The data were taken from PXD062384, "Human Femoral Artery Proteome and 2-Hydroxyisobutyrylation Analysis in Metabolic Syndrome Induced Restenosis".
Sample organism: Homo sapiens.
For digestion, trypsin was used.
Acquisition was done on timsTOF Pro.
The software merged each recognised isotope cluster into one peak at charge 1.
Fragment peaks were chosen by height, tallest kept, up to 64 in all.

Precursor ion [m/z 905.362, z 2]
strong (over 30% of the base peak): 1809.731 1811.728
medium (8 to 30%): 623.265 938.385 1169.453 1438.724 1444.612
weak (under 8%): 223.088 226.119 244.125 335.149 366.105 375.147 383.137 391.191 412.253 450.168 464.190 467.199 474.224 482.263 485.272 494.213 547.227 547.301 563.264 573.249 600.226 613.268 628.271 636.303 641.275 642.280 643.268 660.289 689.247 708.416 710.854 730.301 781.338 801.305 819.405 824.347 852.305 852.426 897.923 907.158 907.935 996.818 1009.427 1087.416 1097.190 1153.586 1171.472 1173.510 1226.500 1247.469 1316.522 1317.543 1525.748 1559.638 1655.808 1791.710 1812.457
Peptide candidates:
1. SGC[+57.0215]MQTHPSM[+15.9949]NLDC[+57.0215]R	90%
Modified residues: carbamidomethylation on C3, oxidation on M10 and carbamidomethylation on C14
Chemical formula: C68H112N24O26S4
Calculated monoisotopic mass: 1808.7062 Da
Matched intensity: 33%
From protein: Putative uncharacterized protein encoded by LINC00474 (LINC00474, Q9P2X8)
Location: 37-51
Protein's organism: Homo sapiens
Observed mass: 1808.709 Da
Residues the ladder does not order: S1-T6, H7-S9, M10-N11, L12-D13, C14-R15
Ions assigned: precursor 1809.731; y2 335.149; y4 563.264; y9 2+ 573.249; y5-NH3 660.289; y6 824.347; b11 1247.469